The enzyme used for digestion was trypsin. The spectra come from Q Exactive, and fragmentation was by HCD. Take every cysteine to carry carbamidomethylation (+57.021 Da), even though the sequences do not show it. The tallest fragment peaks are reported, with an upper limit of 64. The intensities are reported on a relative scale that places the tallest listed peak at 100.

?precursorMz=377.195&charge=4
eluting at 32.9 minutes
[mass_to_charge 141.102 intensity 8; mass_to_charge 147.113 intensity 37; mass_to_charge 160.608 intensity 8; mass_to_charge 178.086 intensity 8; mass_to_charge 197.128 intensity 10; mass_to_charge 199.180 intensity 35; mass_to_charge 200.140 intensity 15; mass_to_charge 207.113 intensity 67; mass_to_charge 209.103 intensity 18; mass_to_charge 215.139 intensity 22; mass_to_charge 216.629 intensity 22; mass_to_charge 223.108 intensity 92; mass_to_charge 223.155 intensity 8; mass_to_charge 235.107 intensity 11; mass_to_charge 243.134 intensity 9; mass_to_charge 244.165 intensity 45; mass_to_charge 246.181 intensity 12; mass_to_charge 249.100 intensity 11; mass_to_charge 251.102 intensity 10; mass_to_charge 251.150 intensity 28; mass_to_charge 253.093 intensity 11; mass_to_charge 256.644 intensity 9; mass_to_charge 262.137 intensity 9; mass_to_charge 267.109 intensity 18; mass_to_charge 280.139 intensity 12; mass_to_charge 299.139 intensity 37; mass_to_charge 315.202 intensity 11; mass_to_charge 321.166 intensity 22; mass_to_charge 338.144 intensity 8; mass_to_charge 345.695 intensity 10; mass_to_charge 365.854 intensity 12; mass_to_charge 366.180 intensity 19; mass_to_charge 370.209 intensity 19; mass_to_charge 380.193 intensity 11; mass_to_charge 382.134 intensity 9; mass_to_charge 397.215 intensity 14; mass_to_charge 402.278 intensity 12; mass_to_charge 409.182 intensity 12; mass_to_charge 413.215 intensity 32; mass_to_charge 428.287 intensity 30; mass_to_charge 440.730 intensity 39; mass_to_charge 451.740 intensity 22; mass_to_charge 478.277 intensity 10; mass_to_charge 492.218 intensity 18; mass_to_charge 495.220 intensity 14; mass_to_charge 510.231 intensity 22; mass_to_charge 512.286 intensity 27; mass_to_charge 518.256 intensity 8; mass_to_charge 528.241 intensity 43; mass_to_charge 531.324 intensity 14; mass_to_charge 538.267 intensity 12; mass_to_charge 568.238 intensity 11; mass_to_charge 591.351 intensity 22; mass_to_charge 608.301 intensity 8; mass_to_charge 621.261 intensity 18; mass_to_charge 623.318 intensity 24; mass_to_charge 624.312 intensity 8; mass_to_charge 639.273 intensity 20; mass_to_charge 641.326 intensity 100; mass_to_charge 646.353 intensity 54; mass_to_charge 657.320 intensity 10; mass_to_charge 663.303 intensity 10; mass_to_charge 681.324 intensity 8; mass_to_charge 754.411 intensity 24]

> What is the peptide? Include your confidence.
AAHETEIILDHEK
Est. probability: 99%

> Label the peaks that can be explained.
y1	147.113
y3	413.215
y3 2+	207.113
y4	528.241
y5	641.326
y5 2+	321.166
y6	754.411
b3	280.139
b4	409.182
b5	510.231
b6	639.273
y5-H2O	623.318
b5-H2O	492.218
b6-H2O	621.261
b10-H2O 2+	538.267
AHE internal	338.144
DHE internal	382.134
LDHE internal	495.220

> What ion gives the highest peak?
The identity of the m/z 641.326 peak is y5: the last 5 residues (LDHEK), charge 1+.

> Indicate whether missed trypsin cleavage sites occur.
None were missed.

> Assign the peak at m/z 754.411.
m/z 754.411 corresponds to y6, i.e. the last 6 residues (ILDHEK), charge 1+.

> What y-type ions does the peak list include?
y1, y3, y4, y5 and y6.